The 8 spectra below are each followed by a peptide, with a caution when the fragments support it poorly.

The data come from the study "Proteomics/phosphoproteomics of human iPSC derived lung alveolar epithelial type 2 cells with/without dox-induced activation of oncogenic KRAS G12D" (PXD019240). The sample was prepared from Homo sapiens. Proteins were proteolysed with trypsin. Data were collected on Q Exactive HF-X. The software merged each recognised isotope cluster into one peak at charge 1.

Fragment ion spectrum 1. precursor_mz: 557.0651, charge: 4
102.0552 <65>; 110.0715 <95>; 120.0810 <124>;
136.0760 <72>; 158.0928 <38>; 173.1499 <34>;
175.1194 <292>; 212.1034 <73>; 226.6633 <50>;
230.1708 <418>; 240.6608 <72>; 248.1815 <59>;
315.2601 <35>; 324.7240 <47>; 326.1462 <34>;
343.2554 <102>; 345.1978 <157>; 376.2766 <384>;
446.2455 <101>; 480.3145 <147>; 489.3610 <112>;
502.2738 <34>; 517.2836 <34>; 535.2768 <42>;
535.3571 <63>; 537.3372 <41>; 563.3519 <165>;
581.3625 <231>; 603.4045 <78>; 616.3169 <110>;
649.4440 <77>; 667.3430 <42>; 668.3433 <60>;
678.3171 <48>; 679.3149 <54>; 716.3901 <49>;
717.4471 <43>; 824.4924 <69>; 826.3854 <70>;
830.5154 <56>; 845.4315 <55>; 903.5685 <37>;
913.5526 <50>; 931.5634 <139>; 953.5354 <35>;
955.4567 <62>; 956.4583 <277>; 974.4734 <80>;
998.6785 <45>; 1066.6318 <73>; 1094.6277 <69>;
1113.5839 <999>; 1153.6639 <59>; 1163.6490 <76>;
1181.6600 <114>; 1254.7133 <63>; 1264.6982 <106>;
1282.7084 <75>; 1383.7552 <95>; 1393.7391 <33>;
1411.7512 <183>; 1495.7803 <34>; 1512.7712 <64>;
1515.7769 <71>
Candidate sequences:
#1 [TMT6plex]-N[Deamidated]K[TMT6plex]QTYSTEPNNLK[TMT6plex]	99%
Mods: a TMT 6/10/11-plex tag on the N-terminus, deamidation on N1, a TMT 6/10/11-plex tag on K2 and a TMT 6/10/11-plex tag on K13 | Calculated mass: 2224.2308 Da | Intensity explained: 38% | Backbone bonds with an ion: 11 of 12 | Protein match: Large ribosomal subunit protein eL28 (RPL28, P46779)
Matched peaks: Imm-E = 102.0552, Imm-Y = 136.0760, whole tag = 230.1708, internal PNN = 326.1462, b1 = 345.1978, y1 = 376.2766, y2 = 489.3610, y3 = 603.4045, y4 = 717.4471, b3 = 830.5154, a4 = 903.5685, b4-H2O = 913.5526, b4 = 931.5634, a5 = 1066.6318, b5 = 1094.6277, a6 = 1153.6639, b6-H2O = 1163.6490, b6 = 1181.6600, a7 = 1254.7133, b7-H2O = 1264.6982, b7 = 1282.7084, a8 = 1383.7552, b8-H2O = 1393.7391, b8 = 1411.7512

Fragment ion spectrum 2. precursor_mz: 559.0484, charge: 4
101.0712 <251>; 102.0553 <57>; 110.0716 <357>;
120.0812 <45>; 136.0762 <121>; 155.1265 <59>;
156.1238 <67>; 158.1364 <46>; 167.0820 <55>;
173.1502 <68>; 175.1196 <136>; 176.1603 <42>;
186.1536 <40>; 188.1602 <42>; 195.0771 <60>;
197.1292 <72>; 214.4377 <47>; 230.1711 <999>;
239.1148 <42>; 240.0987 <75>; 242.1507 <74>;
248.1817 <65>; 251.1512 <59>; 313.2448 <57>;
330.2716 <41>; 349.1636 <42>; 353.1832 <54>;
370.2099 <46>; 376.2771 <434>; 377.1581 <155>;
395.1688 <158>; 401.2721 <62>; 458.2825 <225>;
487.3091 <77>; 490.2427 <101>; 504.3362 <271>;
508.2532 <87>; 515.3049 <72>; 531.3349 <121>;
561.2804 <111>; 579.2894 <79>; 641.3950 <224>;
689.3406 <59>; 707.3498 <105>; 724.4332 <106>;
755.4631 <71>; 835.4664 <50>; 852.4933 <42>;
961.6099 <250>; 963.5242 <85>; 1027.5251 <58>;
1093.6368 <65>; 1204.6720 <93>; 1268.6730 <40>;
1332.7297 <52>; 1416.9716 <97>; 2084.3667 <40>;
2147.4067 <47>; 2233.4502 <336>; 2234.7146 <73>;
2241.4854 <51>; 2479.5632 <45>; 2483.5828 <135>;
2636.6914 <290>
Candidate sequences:
#1 EQHLAQLQQLQQM[Oxidation]HQK[TMT6plex]	90%
Mods: oxidation on M13 and a TMT 6/10/11-plex tag on K16 | Calculated mass: 2232.1636 Da | Intensity explained: 53% | Backbone bonds with an ion: 7 of 15 | Protein match: YLP motif-containing protein 1 (YLPM1, P49750)
Matched peaks: Imm-Q = 101.0712, a1 = 102.0553, Imm-H = 110.0716, whole tag = 230.1711, b2-H2O = 240.0987, internal QLQ = 370.2099, y1 = 376.2771, b3-H2O = 377.1581, b3 = 395.1688, y2-NH3 = 487.3091, b4-H2O = 490.2427, y2 = 504.3362, b4 = 508.2532, b5-H2O = 561.2804, b5 = 579.2894, y3 = 641.3950, b6-H2O = 689.3406, b6 = 707.3498, y4-CH4SO = 724.4332, y5-CH4SO = 852.4933, y6-NH3 = 1027.5251, y7-CH4SO = 1093.6368, y8-NH3 = 1268.6730

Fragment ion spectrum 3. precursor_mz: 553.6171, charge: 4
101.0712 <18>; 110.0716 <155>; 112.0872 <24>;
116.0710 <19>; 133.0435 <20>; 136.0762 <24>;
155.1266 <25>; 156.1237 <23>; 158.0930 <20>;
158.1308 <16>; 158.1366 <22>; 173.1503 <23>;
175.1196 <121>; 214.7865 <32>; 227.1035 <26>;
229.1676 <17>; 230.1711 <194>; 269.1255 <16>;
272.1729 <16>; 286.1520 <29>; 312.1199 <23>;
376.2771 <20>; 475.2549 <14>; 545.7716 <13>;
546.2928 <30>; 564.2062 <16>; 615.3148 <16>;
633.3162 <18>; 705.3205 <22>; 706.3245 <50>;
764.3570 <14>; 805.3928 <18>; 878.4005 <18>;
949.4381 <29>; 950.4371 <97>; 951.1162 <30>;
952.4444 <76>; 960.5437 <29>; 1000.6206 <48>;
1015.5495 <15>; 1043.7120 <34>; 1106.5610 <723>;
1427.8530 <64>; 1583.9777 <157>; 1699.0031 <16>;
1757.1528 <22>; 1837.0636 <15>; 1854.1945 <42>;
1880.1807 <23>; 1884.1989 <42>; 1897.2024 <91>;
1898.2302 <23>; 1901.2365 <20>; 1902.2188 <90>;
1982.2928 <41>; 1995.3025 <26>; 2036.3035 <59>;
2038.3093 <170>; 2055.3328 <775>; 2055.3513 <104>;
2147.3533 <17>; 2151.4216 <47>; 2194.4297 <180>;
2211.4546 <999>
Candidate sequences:
#1 [TMT6plex]-KPLNK[TMT6plex]EGK[TMT6plex]K[TMT6plex]PR	60%
#2 K[TMT6plex]PLNK[TMT6plex]EGK[TMT6plex]K[TMT6plex]PR	20%
The site of the modification is ambiguous.
Matched peaks (best match): Imm-R-NH3 = 112.0872, y1-NH3 = 158.0930, y1 = 175.1196, whole tag = 230.1711, y2 = 272.1729, y5 = 1043.7120, y9 = 1757.1528, y10 = 1854.1945, parent = 2211.4546

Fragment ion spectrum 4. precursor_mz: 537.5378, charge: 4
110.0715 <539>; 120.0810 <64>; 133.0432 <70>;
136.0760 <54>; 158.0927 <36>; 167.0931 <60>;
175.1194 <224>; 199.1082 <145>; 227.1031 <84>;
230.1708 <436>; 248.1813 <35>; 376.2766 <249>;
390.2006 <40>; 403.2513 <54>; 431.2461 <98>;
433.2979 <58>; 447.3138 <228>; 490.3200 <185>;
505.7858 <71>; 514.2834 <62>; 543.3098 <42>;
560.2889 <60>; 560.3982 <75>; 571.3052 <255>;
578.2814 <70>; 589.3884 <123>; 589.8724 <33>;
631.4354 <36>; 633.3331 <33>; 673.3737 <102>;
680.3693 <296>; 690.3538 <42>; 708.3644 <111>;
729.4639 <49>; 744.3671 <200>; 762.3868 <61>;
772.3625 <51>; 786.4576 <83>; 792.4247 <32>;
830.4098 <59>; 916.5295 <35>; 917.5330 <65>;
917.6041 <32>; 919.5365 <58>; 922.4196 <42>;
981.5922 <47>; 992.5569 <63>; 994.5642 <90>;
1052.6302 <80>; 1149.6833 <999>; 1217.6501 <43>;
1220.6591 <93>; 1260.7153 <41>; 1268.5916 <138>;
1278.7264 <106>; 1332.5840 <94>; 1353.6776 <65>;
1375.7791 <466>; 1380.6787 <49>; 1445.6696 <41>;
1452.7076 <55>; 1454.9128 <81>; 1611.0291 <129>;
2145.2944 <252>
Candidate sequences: unknown

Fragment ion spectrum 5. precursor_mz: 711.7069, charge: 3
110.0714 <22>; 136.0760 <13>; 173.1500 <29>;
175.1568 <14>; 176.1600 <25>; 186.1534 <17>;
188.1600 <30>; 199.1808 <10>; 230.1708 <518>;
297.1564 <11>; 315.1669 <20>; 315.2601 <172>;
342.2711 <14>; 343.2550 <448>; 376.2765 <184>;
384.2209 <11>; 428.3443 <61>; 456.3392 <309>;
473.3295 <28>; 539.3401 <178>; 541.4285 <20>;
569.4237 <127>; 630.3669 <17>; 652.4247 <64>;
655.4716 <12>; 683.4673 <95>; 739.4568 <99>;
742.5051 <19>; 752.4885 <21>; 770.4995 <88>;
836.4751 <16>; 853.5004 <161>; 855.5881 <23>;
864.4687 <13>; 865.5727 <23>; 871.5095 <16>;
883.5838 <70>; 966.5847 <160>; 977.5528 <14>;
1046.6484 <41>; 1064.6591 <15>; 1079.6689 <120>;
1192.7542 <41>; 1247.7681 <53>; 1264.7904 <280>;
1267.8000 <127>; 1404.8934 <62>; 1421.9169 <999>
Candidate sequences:
#1 [TMT6plex]-SEIAIQMMMHMQPK[TMT6plex]	40%
Matched peaks: Imm-H = 110.0714, whole tag = 230.1708, y1 = 376.2765, y2 = 473.3295, b4 = 630.3669, b6-H2O = 853.5004, b6 = 871.5095

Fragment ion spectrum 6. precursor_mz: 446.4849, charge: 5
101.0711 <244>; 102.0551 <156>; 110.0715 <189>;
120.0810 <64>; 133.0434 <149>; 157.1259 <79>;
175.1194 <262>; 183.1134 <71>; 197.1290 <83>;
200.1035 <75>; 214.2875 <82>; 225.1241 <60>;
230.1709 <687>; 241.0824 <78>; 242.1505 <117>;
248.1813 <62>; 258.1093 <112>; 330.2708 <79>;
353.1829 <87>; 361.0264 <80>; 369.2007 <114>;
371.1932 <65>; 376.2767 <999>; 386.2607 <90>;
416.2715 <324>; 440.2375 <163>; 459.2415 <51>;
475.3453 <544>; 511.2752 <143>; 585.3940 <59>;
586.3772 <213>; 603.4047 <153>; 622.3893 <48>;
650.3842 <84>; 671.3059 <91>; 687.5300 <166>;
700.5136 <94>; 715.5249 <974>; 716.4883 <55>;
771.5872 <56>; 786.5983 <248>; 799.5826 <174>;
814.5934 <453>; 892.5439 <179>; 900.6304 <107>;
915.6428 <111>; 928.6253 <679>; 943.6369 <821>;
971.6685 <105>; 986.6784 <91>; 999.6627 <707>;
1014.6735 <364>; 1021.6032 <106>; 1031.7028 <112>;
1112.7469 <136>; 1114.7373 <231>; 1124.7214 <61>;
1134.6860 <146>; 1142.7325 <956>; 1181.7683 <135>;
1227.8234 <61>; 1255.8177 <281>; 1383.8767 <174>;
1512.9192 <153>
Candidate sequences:
#1 K[TMT6plex]K[TMT6plex]VEAQLQELQVK[TMT6plex]	99%
Mods: a TMT 6/10/11-plex tag on K1, a TMT 6/10/11-plex tag on K2 and a TMT 6/10/11-plex tag on K13 | Calculated mass: 2227.3872 Da | Intensity explained: 63% | Backbone bonds with an ion: 11 of 12 | Protein match: Myosin-9 (MYH9, P35579)
Matched peaks: Imm-Q = 101.0711, Imm-E = 102.0551, internal AQ = 200.1035, whole tag = 230.1709, internal QL = 242.1505, internal QE = 258.1093, a1 = 330.2708, internal LQE-H2O = 353.1829, internal LQE = 371.1932, y1 = 376.2767, y2 = 475.3453, y3-H2O = 585.3940, y3-NH3 = 586.3772, y3 = 603.4047, a2 = 687.5300, b2 = 715.5249, y4 = 716.4883, a3 = 786.5983, b3 = 814.5934, a4 = 915.6428, b4 = 943.6369, a5 = 986.6784, b5 = 1014.6735, a6 = 1114.7373, b6-H2O = 1124.7214, b6 = 1142.7325, a7 = 1227.8234, b7 = 1255.8177, b8 = 1383.8767, b9 = 1512.9192

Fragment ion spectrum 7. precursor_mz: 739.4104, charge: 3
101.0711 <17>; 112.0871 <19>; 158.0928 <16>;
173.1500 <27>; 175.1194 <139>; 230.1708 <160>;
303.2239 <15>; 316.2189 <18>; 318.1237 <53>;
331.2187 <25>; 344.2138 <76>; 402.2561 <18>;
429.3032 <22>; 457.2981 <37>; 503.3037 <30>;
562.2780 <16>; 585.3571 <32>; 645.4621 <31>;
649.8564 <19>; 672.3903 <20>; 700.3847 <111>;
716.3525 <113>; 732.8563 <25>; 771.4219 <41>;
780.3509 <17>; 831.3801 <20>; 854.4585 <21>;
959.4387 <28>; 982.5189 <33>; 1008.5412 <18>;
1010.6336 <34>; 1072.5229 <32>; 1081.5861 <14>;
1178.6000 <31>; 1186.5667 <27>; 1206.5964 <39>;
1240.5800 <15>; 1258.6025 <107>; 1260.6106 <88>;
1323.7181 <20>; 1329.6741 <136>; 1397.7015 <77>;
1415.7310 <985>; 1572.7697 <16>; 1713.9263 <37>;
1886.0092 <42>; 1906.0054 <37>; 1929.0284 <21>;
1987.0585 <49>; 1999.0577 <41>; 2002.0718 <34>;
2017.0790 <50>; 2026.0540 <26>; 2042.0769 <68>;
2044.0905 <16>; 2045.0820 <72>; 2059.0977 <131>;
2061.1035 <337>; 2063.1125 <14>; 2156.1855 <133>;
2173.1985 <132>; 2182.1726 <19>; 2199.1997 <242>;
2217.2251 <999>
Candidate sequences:
#1 [TMT6plex]-TATPQQAQEVHEK[TMT6plex]LR + a sodium ion in place of a proton (+21.982 Da) (site open)	40%
Matched peaks: Imm-Q = 101.0711, Imm-R-NH3 = 112.0871, y1-NH3 = 158.0928, y1 = 175.1194, whole tag = 230.1708, a1 = 303.2239, b1 = 331.2187, b2 = 402.2561, b3 = 503.3037, y3 = 645.4621, y6 = 1010.6336, a9 = 1178.6000, b9 = 1206.5964, y12 = 1713.9263, y14 = 1886.0092, b13 = 1929.0284

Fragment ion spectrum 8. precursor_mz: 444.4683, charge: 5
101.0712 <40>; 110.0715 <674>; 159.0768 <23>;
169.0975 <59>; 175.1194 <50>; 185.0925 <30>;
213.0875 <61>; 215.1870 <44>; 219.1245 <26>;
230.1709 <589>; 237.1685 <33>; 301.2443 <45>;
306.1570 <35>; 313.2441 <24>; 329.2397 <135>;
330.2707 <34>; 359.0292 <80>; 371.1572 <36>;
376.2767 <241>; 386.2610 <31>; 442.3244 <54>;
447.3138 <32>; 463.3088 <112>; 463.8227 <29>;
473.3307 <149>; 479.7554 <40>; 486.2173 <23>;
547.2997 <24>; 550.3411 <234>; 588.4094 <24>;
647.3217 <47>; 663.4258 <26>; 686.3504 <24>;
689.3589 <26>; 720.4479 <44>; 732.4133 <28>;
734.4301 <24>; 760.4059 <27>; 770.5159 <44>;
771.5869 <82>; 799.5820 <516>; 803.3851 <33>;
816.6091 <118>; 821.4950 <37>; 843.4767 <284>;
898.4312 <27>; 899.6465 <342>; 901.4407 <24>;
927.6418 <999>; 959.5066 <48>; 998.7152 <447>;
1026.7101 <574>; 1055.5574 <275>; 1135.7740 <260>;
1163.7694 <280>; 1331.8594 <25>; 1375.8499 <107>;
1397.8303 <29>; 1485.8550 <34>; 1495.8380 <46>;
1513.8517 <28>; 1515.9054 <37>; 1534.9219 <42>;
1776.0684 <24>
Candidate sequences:
#1 [TMT6plex]-VLK[TMT6plex]QVHPDTGISSK[TMT6plex] + a sodium ion in place of a proton (+21.982 Da) (site open)	90%
Matched peaks: Imm-Q = 101.0712, Imm-H = 110.0715, internal TG = 159.0768, whole tag = 230.1709, a1 = 301.2443, b1 = 329.2397, y1 = 376.2767, b2 = 442.3244, y2 = 463.3088, y7^2 = 479.7554, y3 = 550.3411, y4 = 663.4258, y5 = 720.4479, a3 = 771.5869, b3 = 799.5820, y6 = 821.4950, a4 = 899.6465, b4 = 927.6418, a5 = 998.7152, b5 = 1026.7101, y8 = 1055.5574, a6 = 1135.7740, b6 = 1163.7694, b8 = 1397.8303